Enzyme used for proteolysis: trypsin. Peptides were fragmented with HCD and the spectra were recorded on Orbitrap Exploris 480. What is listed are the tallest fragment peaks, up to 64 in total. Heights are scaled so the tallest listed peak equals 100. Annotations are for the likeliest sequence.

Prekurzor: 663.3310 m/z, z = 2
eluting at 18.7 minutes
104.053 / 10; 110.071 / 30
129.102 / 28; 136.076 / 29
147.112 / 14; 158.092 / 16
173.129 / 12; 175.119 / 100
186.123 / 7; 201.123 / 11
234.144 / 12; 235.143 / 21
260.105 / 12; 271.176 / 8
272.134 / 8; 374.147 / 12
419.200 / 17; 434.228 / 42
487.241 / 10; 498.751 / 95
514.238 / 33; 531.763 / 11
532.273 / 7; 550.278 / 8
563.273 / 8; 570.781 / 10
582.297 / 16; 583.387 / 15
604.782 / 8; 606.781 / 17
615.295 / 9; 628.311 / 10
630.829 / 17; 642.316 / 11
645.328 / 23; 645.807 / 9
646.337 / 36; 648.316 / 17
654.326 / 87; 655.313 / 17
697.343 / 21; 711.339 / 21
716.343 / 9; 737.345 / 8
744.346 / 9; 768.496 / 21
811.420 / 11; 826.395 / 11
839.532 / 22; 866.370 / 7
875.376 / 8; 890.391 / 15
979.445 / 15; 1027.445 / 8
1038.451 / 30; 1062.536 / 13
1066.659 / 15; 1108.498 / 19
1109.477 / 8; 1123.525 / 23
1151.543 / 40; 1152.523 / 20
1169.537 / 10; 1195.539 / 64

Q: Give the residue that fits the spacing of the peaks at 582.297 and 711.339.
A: The interval measures 129.042 and matches glutamate (E), residue mass 129.043.

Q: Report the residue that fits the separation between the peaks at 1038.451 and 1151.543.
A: The distance between the peaks is 113.092, which fits the residue mass of leucine or isoleucine (L/I), 113.084.

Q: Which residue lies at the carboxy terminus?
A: R = arginine.

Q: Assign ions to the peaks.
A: M immonium 104.053, Y immonium 136.076, y_1-NH3 158.092, a_2 173.129, y_1 175.119, b_2 201.123, y_2-NH3 271.176, y_6(2+) 434.228, y_7(2+) 498.751, y_8(2+) 563.273, y_4 582.297, y_9(2+) 606.781, parent-H2O(2+) 654.326, y_5 711.339, b_6 744.346, b_7 875.376, b_8 1038.451, y_8-NH3 1108.498, b_9 1151.543, y_9-NH3 1195.539

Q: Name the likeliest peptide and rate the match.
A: {"ISEEREMYLR": "99%"}

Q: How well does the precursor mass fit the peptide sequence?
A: Theoretical m/z 663.3295; mass error +2.2 ppm.

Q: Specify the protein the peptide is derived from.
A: DNA mismatch repair protein MutS domain protein (Celly_2831, F0RBJ8, Cellulophaga lytica), residues 297 to 306.

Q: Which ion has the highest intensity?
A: The annotation at m/z 175.119 is y_1, which stands for the last residue (R), charge 1+.

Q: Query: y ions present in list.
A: y1, y4, y5, y6, y7, y8 and y9.